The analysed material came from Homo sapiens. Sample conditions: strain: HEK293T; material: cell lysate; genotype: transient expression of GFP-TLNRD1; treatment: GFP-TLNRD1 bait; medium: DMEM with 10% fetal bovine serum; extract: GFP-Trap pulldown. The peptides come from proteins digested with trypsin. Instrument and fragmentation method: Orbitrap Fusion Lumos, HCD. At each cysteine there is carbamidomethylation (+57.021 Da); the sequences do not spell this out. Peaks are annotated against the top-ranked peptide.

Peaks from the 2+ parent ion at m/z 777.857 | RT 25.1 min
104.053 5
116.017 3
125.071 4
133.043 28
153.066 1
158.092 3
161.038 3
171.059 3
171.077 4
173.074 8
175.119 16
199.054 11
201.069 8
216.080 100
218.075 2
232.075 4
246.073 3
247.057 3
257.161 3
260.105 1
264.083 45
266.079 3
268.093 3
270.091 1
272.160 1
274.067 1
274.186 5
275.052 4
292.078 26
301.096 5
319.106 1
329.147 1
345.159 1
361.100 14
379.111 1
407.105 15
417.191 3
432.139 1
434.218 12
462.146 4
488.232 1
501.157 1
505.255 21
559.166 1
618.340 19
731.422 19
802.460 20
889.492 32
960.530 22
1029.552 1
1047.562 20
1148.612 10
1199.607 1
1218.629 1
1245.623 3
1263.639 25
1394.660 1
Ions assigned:
175.12: y1
274.19: y2
434.22: y3
505.26: y4
618.34: y5
731.42: y6
802.46: y7
889.49: y8
960.53: y9
1047.56: y10
1148.61: y11
1263.64: y12
292.08: b2
407.11: b3
158.09: y1-NH3
257.16: y2-NH3
417.19: y3-NH3
488.23: y4-NH3
1029.55: y10-H2O
1245.62: y12-H2O
274.07: b2-H2O
133.04: a1
264.08: a2
379.11: a3
232.08: AC internal
260.11: CV internal
272.16: SAL internal
345.16: LAC internal
104.05: imm M
Top hit: CMS[+27.9949]TSASALLACVR (70%); or CMST[+27.9949]SASALLACVR (15%)
These differ only in where the modification sits.
Protein match: Talin rod domain-containing protein 1 (TLNRD1, Q9H1K6)
Protein positions: 220-233
Protein's organism: Homo sapiens
Measured neutral mass: 1553.699 Da